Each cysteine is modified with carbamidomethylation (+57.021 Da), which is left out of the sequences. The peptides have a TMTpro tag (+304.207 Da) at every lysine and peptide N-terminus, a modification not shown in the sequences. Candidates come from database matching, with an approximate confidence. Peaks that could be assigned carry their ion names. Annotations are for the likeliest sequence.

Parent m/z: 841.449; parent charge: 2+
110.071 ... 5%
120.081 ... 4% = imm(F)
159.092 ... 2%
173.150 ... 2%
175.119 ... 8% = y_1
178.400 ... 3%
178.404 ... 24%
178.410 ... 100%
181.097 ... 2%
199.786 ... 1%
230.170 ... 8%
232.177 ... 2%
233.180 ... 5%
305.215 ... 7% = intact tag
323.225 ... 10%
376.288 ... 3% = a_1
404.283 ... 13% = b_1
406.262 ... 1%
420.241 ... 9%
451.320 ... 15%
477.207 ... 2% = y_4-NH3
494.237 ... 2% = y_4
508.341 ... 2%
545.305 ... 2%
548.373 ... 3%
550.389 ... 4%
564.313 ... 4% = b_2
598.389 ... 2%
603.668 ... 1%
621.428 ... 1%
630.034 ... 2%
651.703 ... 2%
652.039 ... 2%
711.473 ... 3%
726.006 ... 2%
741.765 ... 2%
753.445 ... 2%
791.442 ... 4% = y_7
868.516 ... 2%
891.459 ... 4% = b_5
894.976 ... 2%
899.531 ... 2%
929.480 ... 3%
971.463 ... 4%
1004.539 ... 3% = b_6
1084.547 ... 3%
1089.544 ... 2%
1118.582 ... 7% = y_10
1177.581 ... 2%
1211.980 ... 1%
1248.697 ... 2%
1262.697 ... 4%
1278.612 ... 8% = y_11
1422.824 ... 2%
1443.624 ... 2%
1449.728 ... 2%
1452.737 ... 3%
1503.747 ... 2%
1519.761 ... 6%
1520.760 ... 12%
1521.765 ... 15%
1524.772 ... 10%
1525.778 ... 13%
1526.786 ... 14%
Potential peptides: {"VCPTEIIAFGDR": "99%"}
Matched intensity: 17%
Bonds covered: 6 of 11
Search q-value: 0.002
Protein match: Peroxiredoxin-4 (PRDX4, Q13162)
Position in protein: 123-134
Taxon: Homo sapiens
Measured neutral mass: 1680.883 Da
Peptide ends: one end was not made by the enzyme
Order taken from the database: P3-E5, I7-A8, F9-D11

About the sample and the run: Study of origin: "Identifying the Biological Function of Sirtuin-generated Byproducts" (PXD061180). Source organism: Homo sapiens. Conditions of this sample: strain: HCT116; material: cell lysate; extract: soluble fraction after 48-58 °C heat gradient; multiplexed treatments: water control, O-acetyl-ADP-ribose, ADP-ribose, nicotinamide, NAD, AMP (1 mM each). Digestion: trypsin. For these measurements the instrument was Orbitrap Fusion Lumos and fragmentation was done by HCD.